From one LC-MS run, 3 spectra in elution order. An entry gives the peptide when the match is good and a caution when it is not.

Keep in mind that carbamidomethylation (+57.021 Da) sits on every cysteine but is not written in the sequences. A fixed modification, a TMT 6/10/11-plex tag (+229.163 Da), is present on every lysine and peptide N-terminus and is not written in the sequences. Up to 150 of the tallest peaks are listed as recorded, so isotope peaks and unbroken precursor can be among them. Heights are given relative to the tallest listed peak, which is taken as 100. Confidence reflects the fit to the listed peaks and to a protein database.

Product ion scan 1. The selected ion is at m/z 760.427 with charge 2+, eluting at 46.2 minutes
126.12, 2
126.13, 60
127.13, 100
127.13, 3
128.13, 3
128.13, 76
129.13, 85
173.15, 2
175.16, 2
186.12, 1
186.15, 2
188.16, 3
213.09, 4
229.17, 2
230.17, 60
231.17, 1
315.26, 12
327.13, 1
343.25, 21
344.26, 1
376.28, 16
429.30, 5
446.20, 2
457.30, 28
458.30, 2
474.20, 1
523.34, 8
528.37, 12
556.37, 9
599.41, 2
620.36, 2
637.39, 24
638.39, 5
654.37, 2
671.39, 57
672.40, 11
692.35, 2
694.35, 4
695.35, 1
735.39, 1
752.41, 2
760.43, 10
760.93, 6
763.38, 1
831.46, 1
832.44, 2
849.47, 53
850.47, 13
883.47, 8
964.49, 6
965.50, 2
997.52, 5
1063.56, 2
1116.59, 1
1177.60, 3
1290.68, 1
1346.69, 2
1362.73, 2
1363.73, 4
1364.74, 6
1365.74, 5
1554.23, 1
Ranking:
1) LNVDPDNFK, firm
Annotated peaks: 126.12 = reporter ion | 126.13 = reporter ion | 127.13 = reporter ion | 127.13 = reporter ion | 128.13 = reporter ion | 128.13 = reporter ion | 129.13 = reporter ion | 213.09 = int. DP | 230.17 = whole tag | 231.17 = whole tag M+1 | 315.26 = a1 | 327.13 = int. PDN | 343.25 = b1 | 344.26 = b1 M+1 | 376.28 = y1 | 429.30 = a2 | 457.30 = b2 | 458.30 = b2 M+1 | 474.20 = int. PDNF | 523.34 = y2 | 528.37 = a3 | 556.37 = b3 | 620.36 = y3-NH3 | 637.39 = y3 | 638.39 = y3 M+1 | 654.37 = b4-NH3 | 671.39 = b4 | 672.40 = b4 M+1 | 735.39 = y4-NH3 | 752.41 = y4 | 760.43 = p(2+) | 760.93 = p(2+) M+1 | 831.46 = y5-H2O | 832.44 = y5-NH3 | 849.47 = y5 | 850.47 = y5 M+1 | 883.47 = b6 | 964.49 = y6 | 965.50 = y6 M+1 | 997.52 = b7 | 1063.56 = y7 | 1177.60 = y8

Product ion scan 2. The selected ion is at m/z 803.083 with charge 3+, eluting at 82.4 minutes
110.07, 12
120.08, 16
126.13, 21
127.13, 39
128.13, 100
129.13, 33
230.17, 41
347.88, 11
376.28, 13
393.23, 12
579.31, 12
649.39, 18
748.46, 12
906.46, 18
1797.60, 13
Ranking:
1) YWPTEPGEYAVHVLCK, good
Annotated peaks: 110.07 = immonium H | 126.13 = reporter ion | 127.13 = reporter ion | 128.13 = reporter ion | 129.13 = reporter ion | 230.17 = whole tag | 376.28 = y1 | 393.23 = b1 | 579.31 = b2 | 649.39 = y3 | 748.46 = y4 | 906.46 = b5

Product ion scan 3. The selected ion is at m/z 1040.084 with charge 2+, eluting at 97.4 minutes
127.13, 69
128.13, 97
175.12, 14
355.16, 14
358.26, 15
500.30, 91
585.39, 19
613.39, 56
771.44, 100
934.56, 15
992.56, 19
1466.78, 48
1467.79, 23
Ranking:
1) GVNLPGAELLDLPAVSER, tentative
Annotated peaks: 127.13 = reporter ion | 128.13 = reporter ion | 175.12 = y1 | 355.16 = int. PGAE | 358.26 = a2 | 500.30 = b3 | 585.39 = a4 | 613.39 = b4 | 771.44 = y7 | 1466.78 = y14 | 1467.79 = y14 M+1

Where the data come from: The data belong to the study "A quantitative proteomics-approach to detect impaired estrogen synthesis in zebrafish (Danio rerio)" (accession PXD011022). The sample originates from Danio rerio. Tissue homogenized in urea/thiourea/CHAPS/TEAB; TCEP reduction, iodoacetamide alkylation, overnight trypsin digestion; TMT-6plex labelling and pooling; nanoLC gradient 5–95% acetonitrile, data-dependent acquisition on Q Exactive. Conditions of this sample: material: liver; time: 21 days exposure. Peptides were generated by digestion with trypsin. Tandem mass spectra were obtained on Q Exactive.